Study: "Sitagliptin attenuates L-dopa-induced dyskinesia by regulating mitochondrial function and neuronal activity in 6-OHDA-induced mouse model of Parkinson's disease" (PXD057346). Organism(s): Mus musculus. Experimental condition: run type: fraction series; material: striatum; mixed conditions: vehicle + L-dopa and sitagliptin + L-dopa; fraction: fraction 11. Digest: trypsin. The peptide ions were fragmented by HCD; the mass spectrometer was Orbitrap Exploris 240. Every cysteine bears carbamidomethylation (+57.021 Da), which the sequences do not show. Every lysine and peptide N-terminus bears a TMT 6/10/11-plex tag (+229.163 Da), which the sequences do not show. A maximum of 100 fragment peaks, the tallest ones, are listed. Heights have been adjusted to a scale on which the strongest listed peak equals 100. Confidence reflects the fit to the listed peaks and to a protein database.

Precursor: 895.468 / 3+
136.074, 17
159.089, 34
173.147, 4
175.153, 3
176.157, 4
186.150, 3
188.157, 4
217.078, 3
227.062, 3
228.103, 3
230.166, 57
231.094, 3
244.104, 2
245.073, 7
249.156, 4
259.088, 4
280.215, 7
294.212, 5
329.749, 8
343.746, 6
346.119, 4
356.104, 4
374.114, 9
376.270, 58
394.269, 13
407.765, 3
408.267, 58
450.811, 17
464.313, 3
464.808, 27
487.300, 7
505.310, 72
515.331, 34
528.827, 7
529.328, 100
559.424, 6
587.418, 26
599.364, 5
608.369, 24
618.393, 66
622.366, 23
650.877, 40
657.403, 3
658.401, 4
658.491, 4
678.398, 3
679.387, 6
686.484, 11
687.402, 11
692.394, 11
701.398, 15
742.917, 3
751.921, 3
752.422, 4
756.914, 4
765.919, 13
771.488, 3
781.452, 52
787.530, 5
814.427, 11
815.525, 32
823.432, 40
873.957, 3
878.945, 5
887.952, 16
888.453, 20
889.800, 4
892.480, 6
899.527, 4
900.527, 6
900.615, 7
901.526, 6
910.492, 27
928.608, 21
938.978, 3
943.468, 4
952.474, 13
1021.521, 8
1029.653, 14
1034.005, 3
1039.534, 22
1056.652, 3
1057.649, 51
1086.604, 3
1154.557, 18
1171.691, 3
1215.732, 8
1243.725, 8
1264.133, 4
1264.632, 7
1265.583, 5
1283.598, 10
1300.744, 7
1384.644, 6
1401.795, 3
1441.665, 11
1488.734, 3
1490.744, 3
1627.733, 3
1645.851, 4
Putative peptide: KVELEWGTEDEEYLEK, 99%
Modifications: only the fixed ones; Explained intensity: 83%; Bonds covered: 15 of 15; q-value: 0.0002; Taxon: Mus musculus; Observed mass: 2683.382 Da
Fragment annotation: 136.07 [immonium Y], 159.09 [immonium W], 217.08 [internal-ED-CO], 227.06 [internal-ED-H2O], 230.17 [intact tag], 231.09 [internal-TE], 244.10 [internal-WG], 245.07 [internal-ED], 259.09 [internal-EE], 294.21 [b_1^2], 343.75 [b_2^2], 346.12 [internal-TED], 356.10 [internal-EDE-H2O], 374.11 [internal-EDE], 376.27 [y_1], 408.27 [b_3^2], 464.81 [b_4^2], 487.30 [y_2-H2O], 505.31 [y_2], 529.33 [b_5^2], 559.42 [a_1], 587.42 [b_1], 618.39 [y_3], 622.37 [b_6^2], 650.88 [b_7^2], 658.49 [a_2], 686.48 [b_2], 692.39 [b_8-H2O^2], 701.40 [b_8^2], 756.91 [b_9-H2O^2], 765.92 [b_9^2], 781.45 [y_4], 787.53 [a_3], 814.43 [b_10-H2O^2], 815.53 [b_3], 823.43 [b_10^2], 878.95 [b_11-H2O^2], 887.95 [b_11^2], 888.45 [b_11^2 iso1], 892.48 [y_5-H2O], 900.62 [a_4], 910.49 [y_5], 928.61 [b_4], 943.47 [b_12-H2O^2], 952.47 [b_12^2], 1021.52 [y_6-H2O], 1029.65 [a_5], 1034.01 [b_13^2], 1039.53 [y_6], 1057.65 [b_5], 1154.56 [y_7], 1215.73 [a_6], 1243.73 [b_6], 1265.58 [y_8-H2O], 1283.60 [y_8], 1300.74 [b_7], 1384.64 [y_9], 1401.80 [b_8], 1441.67 [y_10], 1627.73 [y_11], 1645.85 [b_10]